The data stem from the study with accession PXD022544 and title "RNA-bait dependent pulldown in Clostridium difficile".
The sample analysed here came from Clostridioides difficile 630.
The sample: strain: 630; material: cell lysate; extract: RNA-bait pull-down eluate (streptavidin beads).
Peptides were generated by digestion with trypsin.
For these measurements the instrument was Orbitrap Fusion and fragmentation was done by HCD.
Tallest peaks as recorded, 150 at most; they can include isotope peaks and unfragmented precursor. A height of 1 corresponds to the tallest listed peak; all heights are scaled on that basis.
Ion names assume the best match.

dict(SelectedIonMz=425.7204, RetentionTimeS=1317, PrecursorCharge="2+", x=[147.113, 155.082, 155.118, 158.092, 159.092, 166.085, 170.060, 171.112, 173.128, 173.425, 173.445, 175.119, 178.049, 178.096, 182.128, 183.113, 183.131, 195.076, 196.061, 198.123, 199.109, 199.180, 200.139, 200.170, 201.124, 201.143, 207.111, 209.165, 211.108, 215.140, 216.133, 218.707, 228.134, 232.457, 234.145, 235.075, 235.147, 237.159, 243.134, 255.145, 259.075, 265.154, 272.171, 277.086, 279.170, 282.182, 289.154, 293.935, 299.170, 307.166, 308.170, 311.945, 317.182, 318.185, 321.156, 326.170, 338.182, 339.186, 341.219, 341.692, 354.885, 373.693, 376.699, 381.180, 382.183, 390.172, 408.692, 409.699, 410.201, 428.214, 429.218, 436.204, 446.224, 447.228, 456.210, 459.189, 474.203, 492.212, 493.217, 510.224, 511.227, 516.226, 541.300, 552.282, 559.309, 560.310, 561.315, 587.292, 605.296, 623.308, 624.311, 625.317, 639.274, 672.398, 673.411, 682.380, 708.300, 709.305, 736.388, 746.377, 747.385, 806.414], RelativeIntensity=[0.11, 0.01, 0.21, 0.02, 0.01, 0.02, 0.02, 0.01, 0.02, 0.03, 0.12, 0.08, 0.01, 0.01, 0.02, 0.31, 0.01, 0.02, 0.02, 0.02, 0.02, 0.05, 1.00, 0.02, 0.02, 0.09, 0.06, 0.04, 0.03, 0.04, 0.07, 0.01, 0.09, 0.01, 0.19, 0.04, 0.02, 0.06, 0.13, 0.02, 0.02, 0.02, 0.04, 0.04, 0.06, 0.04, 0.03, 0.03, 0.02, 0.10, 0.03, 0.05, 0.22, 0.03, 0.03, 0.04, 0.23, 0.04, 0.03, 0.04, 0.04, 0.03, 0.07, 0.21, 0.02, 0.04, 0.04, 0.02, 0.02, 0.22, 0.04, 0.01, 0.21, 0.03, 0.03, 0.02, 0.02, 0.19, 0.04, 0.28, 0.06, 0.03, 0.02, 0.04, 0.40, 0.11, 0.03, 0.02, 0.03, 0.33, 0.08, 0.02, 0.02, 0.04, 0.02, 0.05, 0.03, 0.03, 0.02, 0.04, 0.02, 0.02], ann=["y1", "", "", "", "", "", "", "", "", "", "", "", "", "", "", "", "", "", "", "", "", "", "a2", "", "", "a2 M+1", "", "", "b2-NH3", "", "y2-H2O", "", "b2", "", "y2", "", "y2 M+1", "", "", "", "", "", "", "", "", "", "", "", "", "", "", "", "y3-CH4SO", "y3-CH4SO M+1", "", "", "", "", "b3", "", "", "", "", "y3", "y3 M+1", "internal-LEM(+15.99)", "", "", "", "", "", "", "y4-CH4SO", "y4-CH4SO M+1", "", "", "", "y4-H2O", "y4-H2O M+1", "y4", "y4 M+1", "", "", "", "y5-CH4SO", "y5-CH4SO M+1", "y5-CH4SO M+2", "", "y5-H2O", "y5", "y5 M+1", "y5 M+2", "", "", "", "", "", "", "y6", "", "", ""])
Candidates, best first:
1) NLLEM(+15.99)SK - 0.99
Chemical formula: C35H63N9O13S | Precursor mass error: -0.4 ppm | Explained intensity: 55% | Bonds covered: 6 of 6 | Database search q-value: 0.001 | Taxon: Clostridioides difficile | Observed mass: 849.426 Da